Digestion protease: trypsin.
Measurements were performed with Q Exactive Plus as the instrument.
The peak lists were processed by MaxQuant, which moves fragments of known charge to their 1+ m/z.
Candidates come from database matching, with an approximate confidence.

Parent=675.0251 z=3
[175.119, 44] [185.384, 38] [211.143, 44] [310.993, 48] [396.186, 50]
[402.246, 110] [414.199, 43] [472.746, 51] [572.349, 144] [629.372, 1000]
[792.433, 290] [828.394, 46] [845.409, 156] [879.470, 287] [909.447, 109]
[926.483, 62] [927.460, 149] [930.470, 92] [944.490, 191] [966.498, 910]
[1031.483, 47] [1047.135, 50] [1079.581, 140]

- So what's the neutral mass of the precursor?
  2022.053 Da, found by subtracting 1.00728 from the m/z and multiplying the difference by 3.

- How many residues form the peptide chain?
  Its length is 20 residues.

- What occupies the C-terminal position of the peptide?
  Residue: arginine (R).

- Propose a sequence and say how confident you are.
  GPSATLFGNVLSSYGGLINR (99%)

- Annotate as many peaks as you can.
  629.372 y6+
966.498 y9+
792.433 y7+
879.470 y8+
944.490 b10+
845.409 b9+
927.460 b10-NH3+
572.349 y5+
1079.581 y10+
402.246 y3+
926.483 b10-H2O+
396.186 b5-H2O+
828.394 b9-NH3+
175.119 y1+
414.199 b5+